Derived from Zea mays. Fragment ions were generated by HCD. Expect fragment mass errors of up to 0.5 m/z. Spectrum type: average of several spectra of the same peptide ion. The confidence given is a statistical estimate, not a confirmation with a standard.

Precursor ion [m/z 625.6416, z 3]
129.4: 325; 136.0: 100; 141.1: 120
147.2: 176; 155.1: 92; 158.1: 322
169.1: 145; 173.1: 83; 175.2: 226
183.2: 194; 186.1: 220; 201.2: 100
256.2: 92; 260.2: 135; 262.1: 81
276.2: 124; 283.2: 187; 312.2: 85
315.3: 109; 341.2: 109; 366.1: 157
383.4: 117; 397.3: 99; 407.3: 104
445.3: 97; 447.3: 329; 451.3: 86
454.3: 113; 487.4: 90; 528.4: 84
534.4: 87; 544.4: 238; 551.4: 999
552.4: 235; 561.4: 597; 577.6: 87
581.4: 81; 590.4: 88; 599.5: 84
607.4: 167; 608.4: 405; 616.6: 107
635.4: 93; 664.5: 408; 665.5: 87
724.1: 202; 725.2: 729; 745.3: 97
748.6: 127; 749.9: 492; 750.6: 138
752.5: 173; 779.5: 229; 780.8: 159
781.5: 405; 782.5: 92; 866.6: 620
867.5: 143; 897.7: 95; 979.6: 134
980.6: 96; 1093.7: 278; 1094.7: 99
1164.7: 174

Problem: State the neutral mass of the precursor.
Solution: Applying (m/z − 1.00728) × 3 yields 1873.903 Da.

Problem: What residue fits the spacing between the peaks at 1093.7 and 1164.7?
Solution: The two peaks differ by 71.0; this matches alanine (A), residue mass 71.0.

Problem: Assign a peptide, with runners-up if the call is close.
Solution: NAEGGPGQANISDIPAAHR
Conf.: high, 99%
Alternatives: none in contention

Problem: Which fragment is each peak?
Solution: a2 or b3^2+ = 158.1; b2-17 = 169.1; y1 = 175.2; b2 = 186.1; y5^2+ = 276.2; y2 = 312.2; b3 = 315.3; y3 = 383.4; y4 = 454.3; y5 = 551.4; y5 iso1 = 552.4; y6 = 664.5; y6 iso1 = 665.5; y14^2+ = 724.1; y15^2+ = 752.5; y7 = 779.5; y8 = 866.6; y8 iso1 = 867.5; y9 = 979.6; y9 iso1 = 980.6; y10 = 1093.7; y10 iso1 = 1094.7; y11 = 1164.7